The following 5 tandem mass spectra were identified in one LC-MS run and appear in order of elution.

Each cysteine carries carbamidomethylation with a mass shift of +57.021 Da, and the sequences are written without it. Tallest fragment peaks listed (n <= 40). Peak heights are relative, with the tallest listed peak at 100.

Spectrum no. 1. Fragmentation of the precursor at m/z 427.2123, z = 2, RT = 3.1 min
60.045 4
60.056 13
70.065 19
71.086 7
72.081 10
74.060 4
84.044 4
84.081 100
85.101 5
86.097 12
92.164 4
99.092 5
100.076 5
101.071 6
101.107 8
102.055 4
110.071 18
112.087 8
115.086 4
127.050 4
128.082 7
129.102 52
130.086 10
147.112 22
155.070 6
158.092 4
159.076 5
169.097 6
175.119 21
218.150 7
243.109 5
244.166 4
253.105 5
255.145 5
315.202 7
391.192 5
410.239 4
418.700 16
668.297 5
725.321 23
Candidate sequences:
#1 KGNYSER	0.99
Mods: none; Intensity explained: 45%; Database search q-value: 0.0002; Observed mass: 852.410 Da
Ions assigned:
60.045 4 immonium S
60.056 13 none
70.065 19 none
71.086 7 none
72.081 10 none
74.060 4 none
84.044 4 immonium E-H2O
84.081 100 immonium K-NH3
85.101 5 none
86.097 12 none
92.164 4 none
99.092 5 none
100.076 5 none
101.071 6 none
101.107 8 a1
102.055 4 immonium E
110.071 18 none
112.087 8 immonium R-NH3
115.086 4 none
127.050 4 none
128.082 7 none
129.102 52 none
130.086 10 none
147.112 22 none
155.070 6 none
158.092 4 y1-NH3
159.076 5 none
169.097 6 b2-NH3
175.119 21 y1
218.150 7 none
243.109 5 none
244.166 4 none
253.105 5 none
255.145 5 none
315.202 7 none
391.192 5 y3
410.239 4 none
418.700 16 precursor-NH3 2+
668.297 5 y5
725.321 23 y6

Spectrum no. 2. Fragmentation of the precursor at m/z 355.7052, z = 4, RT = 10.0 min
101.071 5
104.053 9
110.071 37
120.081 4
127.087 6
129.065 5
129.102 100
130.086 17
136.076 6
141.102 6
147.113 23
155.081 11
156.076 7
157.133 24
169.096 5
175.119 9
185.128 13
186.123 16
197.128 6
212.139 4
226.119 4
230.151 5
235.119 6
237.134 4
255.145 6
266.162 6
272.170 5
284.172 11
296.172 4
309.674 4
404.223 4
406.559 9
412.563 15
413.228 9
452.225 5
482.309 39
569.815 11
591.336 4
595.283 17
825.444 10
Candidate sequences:
#1 IAPGAGKPHAHVHK	0.90
Mods: none; Intensity explained: 60%; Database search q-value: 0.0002; From protein: Inositol polyphosphate-5-phosphatase A (Inpp5a, Q7TNC9); Residues: 394-407; Observed mass: 1418.792 Da
Ions assigned:
101.071 5 none
104.053 9 none
110.071 37 immonium H
120.081 4 none
127.087 6 none
129.065 5 none
129.102 100 y1-H2O
130.086 17 y1-NH3
136.076 6 none
141.102 6 none
147.113 23 y1
155.081 11 none
156.076 7 none
157.133 24 a2
169.096 5 none
175.119 9 none
185.128 13 b2
186.123 16 none
197.128 6 none
212.139 4 none
226.119 4 internal-APG
230.151 5 none
235.119 6 none
237.134 4 none
255.145 6 none
266.162 6 y2-H2O
272.170 5 none
284.172 11 y2
296.172 4 y5 2+
309.674 4 y12 4+
404.223 4 none
406.559 9 none
412.563 15 y12 3+
413.228 9 y7 2+
452.225 5 none
482.309 39 none
569.815 11 y11 2+
591.336 4 y5
595.283 17 none
825.444 10 y7

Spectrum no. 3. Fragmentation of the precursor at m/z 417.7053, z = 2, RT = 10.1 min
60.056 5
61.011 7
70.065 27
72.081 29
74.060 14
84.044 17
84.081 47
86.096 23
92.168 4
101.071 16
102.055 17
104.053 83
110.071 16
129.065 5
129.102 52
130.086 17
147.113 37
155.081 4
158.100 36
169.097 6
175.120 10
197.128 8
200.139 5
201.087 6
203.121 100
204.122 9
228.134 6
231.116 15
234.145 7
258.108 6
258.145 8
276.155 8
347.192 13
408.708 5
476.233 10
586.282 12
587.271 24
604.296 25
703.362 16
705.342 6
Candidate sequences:
#1 MVQEAEK	0.99
Mods: none; Intensity explained: 76%; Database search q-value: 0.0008; From protein: Heat shock cognate 71 kDa protein (Hspa8, P63017); Residues: 518-524; Observed mass: 833.396 Da
Ions assigned:
60.056 5 none
61.011 7 none
70.065 27 none
72.081 29 immonium V
74.060 14 none
84.044 17 immonium E-H2O
84.081 47 immonium K-NH3
86.096 23 none
92.168 4 none
101.071 16 immonium Q
102.055 17 immonium E
104.053 83 immonium M
110.071 16 none
129.065 5 none
129.102 52 y1-H2O
130.086 17 y1-NH3
147.113 37 y1
155.081 4 none
158.100 36 none
169.097 6 none
175.120 10 none
197.128 8 none
200.139 5 internal-VQ-CO
201.087 6 internal-EA
203.121 100 a2
204.122 9 a2 M+1
228.134 6 internal-VQ
231.116 15 b2
234.145 7 none
258.108 6 internal-QE
258.145 8 y2-H2O
276.155 8 y2
347.192 13 y3
408.708 5 none
476.233 10 y4
586.282 12 y5-H2O
587.271 24 y5-NH3
604.296 25 y5
703.362 16 y6
705.342 6 none

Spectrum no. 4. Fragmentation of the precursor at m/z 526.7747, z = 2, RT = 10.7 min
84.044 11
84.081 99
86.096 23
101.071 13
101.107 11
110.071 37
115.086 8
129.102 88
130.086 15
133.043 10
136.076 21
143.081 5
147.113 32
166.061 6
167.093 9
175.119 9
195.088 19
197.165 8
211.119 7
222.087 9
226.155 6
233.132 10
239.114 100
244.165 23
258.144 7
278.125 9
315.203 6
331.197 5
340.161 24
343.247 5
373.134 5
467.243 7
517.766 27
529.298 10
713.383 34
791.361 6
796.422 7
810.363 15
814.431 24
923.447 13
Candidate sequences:
#1 THTPSPTSPK	0.99
Mods: none; Intensity explained: 72%; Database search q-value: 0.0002; From protein: Adenylyl cyclase-associated protein 2 (Cap2, Q9CYT6); Residues: 304-313; Observed mass: 1051.535 Da
Ions assigned:
84.044 11 none
84.081 99 immonium K-NH3
86.096 23 none
101.071 13 none
101.107 11 immonium K
110.071 37 immonium H
115.086 8 none
129.102 88 y1-H2O
130.086 15 y1-NH3
133.043 10 none
136.076 21 none
143.081 5 none
147.113 32 y1
166.061 6 none
167.093 9 none
175.119 9 none
195.088 19 none
197.165 8 none
211.119 7 a2
222.087 9 none
226.155 6 y2-H2O
233.132 10 none
239.114 100 b2
244.165 23 y2
258.144 7 none
278.125 9 none
315.203 6 none
331.197 5 y3
340.161 24 b3
343.247 5 none
373.134 5 none
467.243 7 y9-H2O 2+
517.766 27 precursor-H2O 2+
529.298 10 y5
713.383 34 y7
791.361 6 b8-H2O
796.422 7 y8-H2O
810.363 15 none
814.431 24 y8
923.447 13 none

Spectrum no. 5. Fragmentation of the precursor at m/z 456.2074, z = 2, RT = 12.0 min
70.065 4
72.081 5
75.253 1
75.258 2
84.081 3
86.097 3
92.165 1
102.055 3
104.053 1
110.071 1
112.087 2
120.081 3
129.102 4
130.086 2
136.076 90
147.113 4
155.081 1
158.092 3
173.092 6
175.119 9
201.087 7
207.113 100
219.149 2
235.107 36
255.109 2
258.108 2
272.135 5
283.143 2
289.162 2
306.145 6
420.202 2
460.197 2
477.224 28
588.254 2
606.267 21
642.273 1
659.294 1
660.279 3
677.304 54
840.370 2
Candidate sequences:
#1 AYAEGMNR	0.99
Mods: none; Intensity explained: 90%; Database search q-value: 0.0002; From protein: Citrate synthase, mitochondrial (Cs, Q9CZU6); Residues: 184-191; Observed mass: 910.400 Da
Ions assigned:
70.065 4 none
72.081 5 none
75.253 1 none
75.258 2 none
84.081 3 none
86.097 3 none
92.165 1 none
102.055 3 immonium E
104.053 1 immonium M
110.071 1 none
112.087 2 immonium R-NH3
120.081 3 none
129.102 4 none
130.086 2 none
136.076 90 immonium Y
147.113 4 none
155.081 1 none
158.092 3 y1-NH3
173.092 6 internal-AE-CO
175.119 9 y1
201.087 7 internal-AE
207.113 100 a2
219.149 2 none
235.107 36 b2
255.109 2 none
258.108 2 internal-AEG
272.135 5 y2-NH3
283.143 2 none
289.162 2 y2
306.145 6 b3
420.202 2 y3
460.197 2 y4-NH3
477.224 28 y4
588.254 2 y5-H2O
606.267 21 y5
642.273 1 none
659.294 1 y6-H2O
660.279 3 y6-NH3
677.304 54 y6
840.370 2 y7

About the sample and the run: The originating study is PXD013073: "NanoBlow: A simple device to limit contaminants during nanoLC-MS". organism=Mus musculus. Recorded for this sample: material: brain tryptic digest; dose: 500 ng peptide injected. Peptides were produced with trypsin as the protease. Acquisition details: instrument Q Exactive, fragmentation HCD.